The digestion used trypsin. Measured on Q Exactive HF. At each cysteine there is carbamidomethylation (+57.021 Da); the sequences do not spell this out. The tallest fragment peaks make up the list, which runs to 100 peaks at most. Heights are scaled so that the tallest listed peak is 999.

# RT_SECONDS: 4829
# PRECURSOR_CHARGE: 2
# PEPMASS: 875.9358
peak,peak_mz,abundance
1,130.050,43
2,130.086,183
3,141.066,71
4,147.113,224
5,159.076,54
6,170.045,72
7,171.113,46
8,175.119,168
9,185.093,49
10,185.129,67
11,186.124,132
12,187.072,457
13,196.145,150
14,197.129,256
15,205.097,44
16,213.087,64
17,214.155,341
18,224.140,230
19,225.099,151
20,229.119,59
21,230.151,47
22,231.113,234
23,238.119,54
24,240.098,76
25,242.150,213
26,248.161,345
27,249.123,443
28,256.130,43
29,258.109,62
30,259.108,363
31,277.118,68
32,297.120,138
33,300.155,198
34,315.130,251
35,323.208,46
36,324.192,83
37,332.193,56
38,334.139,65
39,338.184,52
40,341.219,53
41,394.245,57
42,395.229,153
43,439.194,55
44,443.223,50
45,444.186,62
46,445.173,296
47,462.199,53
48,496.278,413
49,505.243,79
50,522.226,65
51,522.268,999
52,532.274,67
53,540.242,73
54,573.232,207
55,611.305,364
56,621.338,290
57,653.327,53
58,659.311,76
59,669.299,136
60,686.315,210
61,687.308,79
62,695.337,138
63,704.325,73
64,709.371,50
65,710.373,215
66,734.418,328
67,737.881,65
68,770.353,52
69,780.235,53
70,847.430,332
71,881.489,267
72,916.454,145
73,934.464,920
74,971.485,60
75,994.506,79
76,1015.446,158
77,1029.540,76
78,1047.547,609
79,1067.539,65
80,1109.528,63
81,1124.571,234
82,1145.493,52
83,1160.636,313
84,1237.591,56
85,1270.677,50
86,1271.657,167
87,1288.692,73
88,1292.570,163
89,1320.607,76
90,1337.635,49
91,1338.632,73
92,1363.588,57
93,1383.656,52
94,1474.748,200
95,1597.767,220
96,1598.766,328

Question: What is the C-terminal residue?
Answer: Lysine [K].

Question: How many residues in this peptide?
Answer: Residues: 15.

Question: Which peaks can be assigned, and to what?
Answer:
* 130.086 = y1-NH3
* 147.113 = y1
* 159.076 = int. GE-CO
* 187.072 = int. GE
* 205.097 = int. FG
* 214.155 = int. QL-CO
* 225.099 = int. SH
* 230.151 = y2-H2O
* 240.098 = int. EQ-H2O
* 242.150 = int. QL
* 248.161 = y2
* 249.123 = a2
* 258.109 = int. EQ
* 259.108 = b2-H2O
* 277.118 = b2
* 297.120 = int. GEQ-H2O
* 315.130 = int. GEQ
* 334.139 = b3
* 338.184 = int. ISH
* 395.229 = y3
* 439.194 = int. SHVD
* 445.173 = b4-H2O
* 462.199 = int. FGEQ
* 496.278 = y4
* 573.232 = b5-H2O
* 611.305 = y5
* 686.315 = b6-H2O
* 704.325 = b6
* 709.371 = y12^2
* 710.373 = y6
* 737.881 = y13^2
* 847.430 = y7
* 916.454 = y8-H2O
* 934.464 = y8
* 1029.540 = y9-H2O
* 1047.547 = y9
* 1160.636 = y10
* 1237.591 = b11-H2O
* 1270.677 = y11-H2O
* 1271.657 = y11-NH3
* 1288.692 = y11
* 1338.632 = b12-H2O
* 1474.748 = y13

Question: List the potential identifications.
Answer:
  EFGEQLISHVDTFTK, probability 99%

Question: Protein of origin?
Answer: glutathione transferase (KK1_041113, A0A151R591), residues 109 to 123.

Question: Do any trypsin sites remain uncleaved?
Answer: Missed cleavages: none.

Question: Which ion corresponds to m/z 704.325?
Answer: The ion observed at m/z 704.325 is b6. It represents the first 6 residues (EFGEQL), charge 1+.